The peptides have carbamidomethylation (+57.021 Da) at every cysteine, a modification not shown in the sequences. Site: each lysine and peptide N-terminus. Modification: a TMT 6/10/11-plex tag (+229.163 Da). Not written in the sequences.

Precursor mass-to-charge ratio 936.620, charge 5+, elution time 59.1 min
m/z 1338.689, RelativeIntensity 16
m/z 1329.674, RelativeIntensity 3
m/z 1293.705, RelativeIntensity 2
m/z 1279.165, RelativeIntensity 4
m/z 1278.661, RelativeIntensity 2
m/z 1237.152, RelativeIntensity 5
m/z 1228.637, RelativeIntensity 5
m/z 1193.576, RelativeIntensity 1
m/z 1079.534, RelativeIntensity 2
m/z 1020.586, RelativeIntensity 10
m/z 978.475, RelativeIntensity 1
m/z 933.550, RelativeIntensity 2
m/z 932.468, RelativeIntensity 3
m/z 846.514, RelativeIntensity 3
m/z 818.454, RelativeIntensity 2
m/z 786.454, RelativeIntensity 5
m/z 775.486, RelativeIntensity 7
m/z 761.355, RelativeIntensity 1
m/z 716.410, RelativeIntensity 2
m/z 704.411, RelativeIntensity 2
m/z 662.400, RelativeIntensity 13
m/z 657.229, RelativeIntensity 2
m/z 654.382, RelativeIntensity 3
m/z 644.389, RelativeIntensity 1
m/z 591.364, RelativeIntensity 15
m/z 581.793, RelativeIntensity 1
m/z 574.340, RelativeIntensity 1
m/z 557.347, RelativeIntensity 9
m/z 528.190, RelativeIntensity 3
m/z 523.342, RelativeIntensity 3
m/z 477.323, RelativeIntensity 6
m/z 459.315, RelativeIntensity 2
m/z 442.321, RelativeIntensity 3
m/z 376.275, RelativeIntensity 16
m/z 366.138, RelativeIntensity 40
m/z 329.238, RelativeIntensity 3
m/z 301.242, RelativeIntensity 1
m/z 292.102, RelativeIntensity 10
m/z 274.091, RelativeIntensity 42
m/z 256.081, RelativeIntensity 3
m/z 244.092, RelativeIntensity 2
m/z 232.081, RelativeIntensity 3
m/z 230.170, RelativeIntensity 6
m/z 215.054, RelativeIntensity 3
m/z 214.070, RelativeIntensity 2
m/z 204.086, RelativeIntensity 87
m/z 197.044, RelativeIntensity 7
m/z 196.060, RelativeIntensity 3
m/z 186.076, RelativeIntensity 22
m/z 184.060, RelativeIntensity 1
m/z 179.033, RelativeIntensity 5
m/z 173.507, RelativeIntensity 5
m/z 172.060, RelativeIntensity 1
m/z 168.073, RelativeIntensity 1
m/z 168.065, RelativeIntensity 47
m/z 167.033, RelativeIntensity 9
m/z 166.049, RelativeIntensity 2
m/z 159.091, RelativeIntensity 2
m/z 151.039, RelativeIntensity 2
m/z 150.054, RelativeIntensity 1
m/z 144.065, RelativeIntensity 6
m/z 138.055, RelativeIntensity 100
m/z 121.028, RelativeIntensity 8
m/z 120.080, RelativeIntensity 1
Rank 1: VIDFN[Glycan:HexNAc4Hex5NeuAc2]CTTSSVSSALANTK selected as M+1 0.90
Monoisotopic mass: 4677.0660 Da
Explained intensity: 83%
Bond coverage: 16 of 18
Protein: Histidine-rich glycoprotein (HRG, P04196)
Protein's organism: Homo sapiens
Order not fixed by the main ion series: S9-V11
Assigned peaks: 120.080 [F immonium]; 138.055 [ox HexNAc fragment]; 144.065 [ox HexNAc fragment]; 168.065 [ox HexNAc-2H2O]; 186.076 [ox HexNAc-H2O]; 204.086 [ox HexNAc]; 230.170 [intact tag]; 274.091 [ox NeuAc-H2O]; 292.102 [ox NeuAc]; 301.242 [a1]; 329.238 [b1]; 366.138 [ox HexHexNAc]; 376.275 [y1]; 442.321 [b2]; 459.315 [y2-H2O]; 477.323 [y2]; 528.190 [ox Hex2HexNAc]; 557.347 [b3]; 574.340 [y3-NH3]; 591.364 [y3]; 644.389 [y4-H2O]; 657.229 [ox HexHexNAcNeuAc]; 662.400 [y4]; 704.411 [b4]; 775.486 [y5]; 818.454 [b5]; 846.514 [y6]; 933.550 [y7]; 978.475 [b6]; 1020.586 [y8]; 1079.534 [b7]; 1237.152 [Y0^2]; 1293.705 [y11]; 1338.689 [Y1^2]

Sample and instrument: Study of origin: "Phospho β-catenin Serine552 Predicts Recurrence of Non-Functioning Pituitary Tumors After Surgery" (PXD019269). Source species: Homo sapiens. Protein digestion was performed with trypsin. Note that the data were acquired on LTQ Orbitrap with HCD fragmentation.